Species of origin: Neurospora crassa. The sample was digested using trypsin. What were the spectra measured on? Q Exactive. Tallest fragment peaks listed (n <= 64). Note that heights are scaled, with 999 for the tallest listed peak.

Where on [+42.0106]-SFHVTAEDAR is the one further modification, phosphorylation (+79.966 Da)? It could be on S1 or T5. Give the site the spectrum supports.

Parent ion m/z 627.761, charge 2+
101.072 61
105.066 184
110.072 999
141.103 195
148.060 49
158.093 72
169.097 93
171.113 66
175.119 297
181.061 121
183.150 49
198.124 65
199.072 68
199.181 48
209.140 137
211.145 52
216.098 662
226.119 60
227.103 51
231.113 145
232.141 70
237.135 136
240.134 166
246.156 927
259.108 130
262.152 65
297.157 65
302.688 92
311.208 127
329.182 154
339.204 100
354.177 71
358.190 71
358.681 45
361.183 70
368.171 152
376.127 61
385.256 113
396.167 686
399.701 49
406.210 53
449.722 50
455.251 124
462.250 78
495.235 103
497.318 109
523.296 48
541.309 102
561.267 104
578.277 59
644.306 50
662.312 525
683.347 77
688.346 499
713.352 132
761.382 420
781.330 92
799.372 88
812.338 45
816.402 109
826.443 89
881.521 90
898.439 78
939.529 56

Take y6 at 662.312, y7 at 761.382 and y8 at 898.439: this evidence fits S1 and not T5. The modification lies on S1, hence [+42.0106]-S[+79.9663]FHVTAEDAR.

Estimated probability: 99%
Interpreted peaks:
y1	175.119
y2	246.156
y3	361.183
y5	561.267
y6	662.312
y7	761.382
y8	898.439
y8 2+	449.722
y1-NH3	158.093
y6-H2O	644.306
b2-H3PO4	259.108
b3-H3PO4	396.167
b4-H3PO4	495.235
internal HV-CO	209.140
internal HV	237.135
immonium H	110.072